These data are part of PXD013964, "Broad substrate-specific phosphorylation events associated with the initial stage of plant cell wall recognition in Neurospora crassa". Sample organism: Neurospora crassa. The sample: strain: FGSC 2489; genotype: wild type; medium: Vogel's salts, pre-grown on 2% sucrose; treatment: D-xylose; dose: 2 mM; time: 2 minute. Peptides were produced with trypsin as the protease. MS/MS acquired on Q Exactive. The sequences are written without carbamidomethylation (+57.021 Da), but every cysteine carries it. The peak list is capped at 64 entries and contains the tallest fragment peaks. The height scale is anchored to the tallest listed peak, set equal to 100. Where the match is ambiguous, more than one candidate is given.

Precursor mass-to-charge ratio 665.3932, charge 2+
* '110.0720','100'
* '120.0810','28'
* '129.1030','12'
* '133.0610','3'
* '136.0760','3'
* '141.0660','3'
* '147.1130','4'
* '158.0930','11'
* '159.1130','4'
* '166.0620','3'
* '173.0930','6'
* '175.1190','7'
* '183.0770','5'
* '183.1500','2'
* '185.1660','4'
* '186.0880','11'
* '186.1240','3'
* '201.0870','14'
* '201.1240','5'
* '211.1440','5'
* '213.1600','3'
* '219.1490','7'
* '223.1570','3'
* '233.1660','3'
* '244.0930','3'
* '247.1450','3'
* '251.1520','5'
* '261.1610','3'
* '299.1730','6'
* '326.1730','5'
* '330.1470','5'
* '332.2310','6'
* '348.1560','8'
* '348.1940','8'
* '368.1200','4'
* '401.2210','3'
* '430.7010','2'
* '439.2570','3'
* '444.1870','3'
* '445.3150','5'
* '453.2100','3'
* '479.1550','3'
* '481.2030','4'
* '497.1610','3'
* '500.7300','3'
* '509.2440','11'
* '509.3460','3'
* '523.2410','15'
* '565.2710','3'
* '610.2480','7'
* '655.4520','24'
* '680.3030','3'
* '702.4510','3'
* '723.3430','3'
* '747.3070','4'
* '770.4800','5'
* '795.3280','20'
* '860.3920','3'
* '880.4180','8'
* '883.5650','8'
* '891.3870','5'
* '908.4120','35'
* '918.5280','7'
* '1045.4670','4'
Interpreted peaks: 147.1130 -> y1 +K | 332.2310 -> y3 +GK | 445.3150 -> y4 +I | 655.4520 -> y6 +PL | 770.4800 -> y7 +D | 883.5650 -> y8 +I | 201.0870 -> b2 +EA | 348.1560 -> b3 +F | 129.1030 -> y1-18 | 183.0770 -> b2-18 | 330.1470 -> b3-18 | 173.0930 -> a2 | 326.1730 -> internal IDP | 439.2570 -> internal IDPL | 509.3460 -> internal PLIGK | 120.0810 -> F immonium
Candidate peptides:
- EAFVIDPLIGKK [99%]
PTMs: none; Elemental formula: C63H104N14O17; Organism: Neurospora crassa; Observed mass: 1328.772 Da